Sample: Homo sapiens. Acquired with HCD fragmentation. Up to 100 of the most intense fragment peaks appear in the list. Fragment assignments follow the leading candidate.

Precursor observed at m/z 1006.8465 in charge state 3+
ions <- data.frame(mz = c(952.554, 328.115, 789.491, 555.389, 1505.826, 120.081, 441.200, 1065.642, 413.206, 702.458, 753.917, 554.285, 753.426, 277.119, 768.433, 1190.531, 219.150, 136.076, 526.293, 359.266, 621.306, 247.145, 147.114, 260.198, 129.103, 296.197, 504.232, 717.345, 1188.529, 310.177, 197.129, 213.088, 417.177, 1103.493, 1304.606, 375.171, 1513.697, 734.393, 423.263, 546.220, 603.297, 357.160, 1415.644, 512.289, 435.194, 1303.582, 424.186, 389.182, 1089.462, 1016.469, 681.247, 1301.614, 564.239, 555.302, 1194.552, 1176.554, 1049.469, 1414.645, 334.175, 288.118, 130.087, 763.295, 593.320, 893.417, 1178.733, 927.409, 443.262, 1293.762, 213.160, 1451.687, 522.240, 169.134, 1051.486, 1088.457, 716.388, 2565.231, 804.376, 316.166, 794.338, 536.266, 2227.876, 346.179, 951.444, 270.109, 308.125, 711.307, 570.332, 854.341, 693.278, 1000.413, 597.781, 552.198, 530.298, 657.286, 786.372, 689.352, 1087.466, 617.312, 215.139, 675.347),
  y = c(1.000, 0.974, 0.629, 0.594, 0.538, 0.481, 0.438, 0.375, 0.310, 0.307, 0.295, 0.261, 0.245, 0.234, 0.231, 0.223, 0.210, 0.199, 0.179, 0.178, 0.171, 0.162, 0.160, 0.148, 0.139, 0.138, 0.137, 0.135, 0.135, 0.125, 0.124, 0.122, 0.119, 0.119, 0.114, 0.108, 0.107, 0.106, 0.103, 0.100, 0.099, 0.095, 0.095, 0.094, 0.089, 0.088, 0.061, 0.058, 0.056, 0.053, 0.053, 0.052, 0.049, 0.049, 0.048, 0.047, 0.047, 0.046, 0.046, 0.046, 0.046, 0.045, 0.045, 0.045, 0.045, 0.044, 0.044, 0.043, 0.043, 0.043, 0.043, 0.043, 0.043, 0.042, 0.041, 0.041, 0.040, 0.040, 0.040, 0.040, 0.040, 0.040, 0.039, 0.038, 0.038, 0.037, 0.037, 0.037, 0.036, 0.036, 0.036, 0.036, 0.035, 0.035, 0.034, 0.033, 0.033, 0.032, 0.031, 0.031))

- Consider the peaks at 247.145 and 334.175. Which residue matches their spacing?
  The two peaks differ by 87.030; this matches serine (S), residue mass 87.032.

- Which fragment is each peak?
  immonium F 120.081, y1-H2O 129.103, y1-NH3 130.087, immonium Y 136.076, y1 147.114, internal-VP-CO 169.134, internal-VP 197.129, internal-PD 213.088, internal-VI 213.160, a2 219.150, b2 247.145, y2 260.198, internal-PVV 296.197, internal-SYG 308.125, b3-H2O 316.166, internal-PDD 328.115, b3 334.175, y3 359.266, internal-VSMG 375.171, internal-PDDL 441.200, b5-H2O 504.232, b5 522.240, internal-PDDLL 554.285, y5 555.389, b6-H2O 603.297, b6 621.306, y6 702.458, b7-H2O 716.388, internal-PDDLLY 717.345, b7 734.393, y13(2+) 753.426, y7 789.491, y8 952.554, y9 1065.642, b12-H2O 1176.554, y10 1178.733, b12 1194.552, y11 1293.762, b14 1414.645, y13 1505.826, b15 1513.697

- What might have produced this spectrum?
    FVSMGVISDGNSYGVPDDLLYSFPVVIK, 0.99

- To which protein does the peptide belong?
  Malate dehydrogenase, cytoplasmic (MDH1, P40925), residues 266 to 293.